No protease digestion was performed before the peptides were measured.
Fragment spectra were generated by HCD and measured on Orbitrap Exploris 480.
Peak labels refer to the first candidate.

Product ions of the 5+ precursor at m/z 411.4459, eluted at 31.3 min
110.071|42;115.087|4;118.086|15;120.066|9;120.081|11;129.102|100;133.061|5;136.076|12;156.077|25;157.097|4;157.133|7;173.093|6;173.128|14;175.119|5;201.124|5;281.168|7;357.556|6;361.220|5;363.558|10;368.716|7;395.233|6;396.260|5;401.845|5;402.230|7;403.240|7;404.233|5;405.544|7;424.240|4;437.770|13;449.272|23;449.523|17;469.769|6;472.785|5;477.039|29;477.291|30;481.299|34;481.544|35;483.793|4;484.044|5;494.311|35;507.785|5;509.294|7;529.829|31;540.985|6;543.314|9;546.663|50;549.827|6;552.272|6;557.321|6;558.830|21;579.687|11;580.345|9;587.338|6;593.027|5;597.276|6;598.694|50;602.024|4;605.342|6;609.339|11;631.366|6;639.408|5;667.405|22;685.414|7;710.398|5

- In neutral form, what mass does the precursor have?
  That works out to 2052.193 Da: (m/z − 1.00728) × 5.

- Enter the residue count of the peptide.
  The peptide is 18 residues long.

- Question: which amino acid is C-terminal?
  Arginine, symbol R.

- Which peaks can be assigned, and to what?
  175.119,y1
361.220,y3
605.342,y5
437.770,y7++
494.311,y8++
529.829,y9++
546.663,y14+++
579.687,y15+++
598.694,y16+++
587.338,y5-H2O
110.071,Imm-H

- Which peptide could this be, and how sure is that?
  {"MKGVGTRHKALIRIMVSR": 0.99}

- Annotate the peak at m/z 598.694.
  The signal at m/z 598.694 is annotated y16+++: the last 16 residues (GVGTRHKALIRIMVSR), charge 3+.

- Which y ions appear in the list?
  y1, y3, y5, y7, y8, y9, y14, y15 and y16.

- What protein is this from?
  Annexin A1 (ANXA1, P04083, Homo sapiens), residues 286 to 303.

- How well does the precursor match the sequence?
  That is an error of +0.3 ppm, since the calculated m/z is 411.4458.